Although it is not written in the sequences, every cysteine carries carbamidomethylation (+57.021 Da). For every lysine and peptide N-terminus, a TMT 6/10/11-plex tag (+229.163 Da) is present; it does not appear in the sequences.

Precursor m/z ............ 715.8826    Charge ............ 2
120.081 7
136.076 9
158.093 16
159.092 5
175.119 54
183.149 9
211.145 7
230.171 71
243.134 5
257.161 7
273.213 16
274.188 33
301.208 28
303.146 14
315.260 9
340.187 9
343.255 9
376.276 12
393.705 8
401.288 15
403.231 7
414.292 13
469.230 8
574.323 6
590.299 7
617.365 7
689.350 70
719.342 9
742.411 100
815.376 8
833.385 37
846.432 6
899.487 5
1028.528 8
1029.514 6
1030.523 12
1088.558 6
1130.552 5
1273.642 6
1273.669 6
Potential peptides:
- ALCDPLEEVR [0.99]
Theoretical neutral mass: 1429.7438 Da
Precursor mass error: +4.8 ppm
Matched intensity: 71%
Bond coverage: 8 of 9
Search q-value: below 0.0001
Organism: Mus musculus
Precursor neutral mass: 1429.751 Da
Explained peaks: 175.119 = y1, 274.188 = y2, 403.231 = y3, 742.411 = y6, 1130.552 = y9, 301.208 = b1, 414.292 = b2, 574.323 = b3, 689.350 = b4, 899.487 = b6, 1028.528 = b7, 158.093 = y1-NH3, 257.161 = y2-NH3, 273.213 = a1, 183.149 = internal PL-CO, 211.145 = internal PL, 243.134 = internal LE, 340.187 = internal PLE, 469.230 = internal PLEE, 230.171 = cleaved tag

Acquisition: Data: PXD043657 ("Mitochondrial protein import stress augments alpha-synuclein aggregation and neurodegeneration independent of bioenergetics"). Origin (species): Mus musculus. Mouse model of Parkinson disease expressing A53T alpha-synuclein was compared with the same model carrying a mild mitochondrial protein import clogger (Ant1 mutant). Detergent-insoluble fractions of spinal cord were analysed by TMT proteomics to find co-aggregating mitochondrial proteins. Triton X-100 insoluble spinal cord fraction, EasyPep trypsin/Lys-C digestion, TMT labelling, pooled, high-pH reversed-phase fractionation into 8 fractions, 135 min nanoLC gradient, Orbitrap Fusion Lumos, MS2 at 50k resolution. The sample: material: spinal cord, Triton X-100 insoluble fraction; extract: 0.5% Triton X-100 insoluble fraction. Protease: trypsin. MS/MS acquired on Orbitrap Fusion Lumos.